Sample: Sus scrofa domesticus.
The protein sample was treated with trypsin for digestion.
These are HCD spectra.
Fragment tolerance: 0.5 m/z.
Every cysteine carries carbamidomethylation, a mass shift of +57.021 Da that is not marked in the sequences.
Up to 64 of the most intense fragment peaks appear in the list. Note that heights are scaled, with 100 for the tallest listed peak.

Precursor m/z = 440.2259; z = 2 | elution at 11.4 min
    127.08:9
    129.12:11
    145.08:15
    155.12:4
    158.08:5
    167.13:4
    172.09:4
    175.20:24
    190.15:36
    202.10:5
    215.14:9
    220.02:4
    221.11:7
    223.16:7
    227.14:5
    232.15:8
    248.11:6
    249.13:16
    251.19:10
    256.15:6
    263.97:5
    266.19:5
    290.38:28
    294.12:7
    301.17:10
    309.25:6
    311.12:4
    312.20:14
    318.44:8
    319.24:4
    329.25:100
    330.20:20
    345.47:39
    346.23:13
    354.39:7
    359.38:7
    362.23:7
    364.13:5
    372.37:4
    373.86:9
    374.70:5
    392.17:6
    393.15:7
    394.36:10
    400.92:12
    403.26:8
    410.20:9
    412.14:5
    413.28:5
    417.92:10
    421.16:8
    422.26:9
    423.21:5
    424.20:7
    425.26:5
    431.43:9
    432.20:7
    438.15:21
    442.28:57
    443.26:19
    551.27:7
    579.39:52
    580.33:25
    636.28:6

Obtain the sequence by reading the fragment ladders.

The precursor m/z of 440.2259 at charge 2+ translates to a neutral mass of 878.437 Da.

y ladder, read from the C-terminal end, beginning with water plus a proton (19.018):
y1 175.20: +156.18 = R
y2 232.15: +56.95 = G
y3 329.25: +97.10 = P
y4 442.28: +113.03 = L/I
y5 579.39: +137.11 = H
MH+ - last y ion: 300.05 = a gap, perhaps H + Y, or N + W

Take a proton (1.007) as the start and read the b series from the N-terminus:
b? 301.17: +300.16 = a gap, perhaps H + Y, or N + W
b? 438.15: +136.98 = H
b? 551.27: +113.12 = L/I
Subtracting water and the last b ion from MH+: 310.16 = a gap, perhaps F + Y, or M(+15.99) + Y

That gives [300.16 Da]HLPGR; these steps do not settle the rest. L stands for leucine or isoleucine, which have the same mass.

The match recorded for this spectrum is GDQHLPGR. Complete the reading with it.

300.16 = GDQ (calculated 300.107)
The peptide's calculated mass is 878.436 Da.

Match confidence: very strong
Fragment assignments:
mz,ion
145.08,a2
155.12,b2-H2O
175.20,y1
215.14,y2-NH3
232.15,y2
290.38,y5++
301.17,b3
312.20,y3-NH3
329.25,y3
410.20,a4
421.16,b4-NH3
431.43,prec-H2O++
438.15,b4
442.28,y4
443.26,y4 13C
551.27,b5
579.39,y5
580.33,y5 13C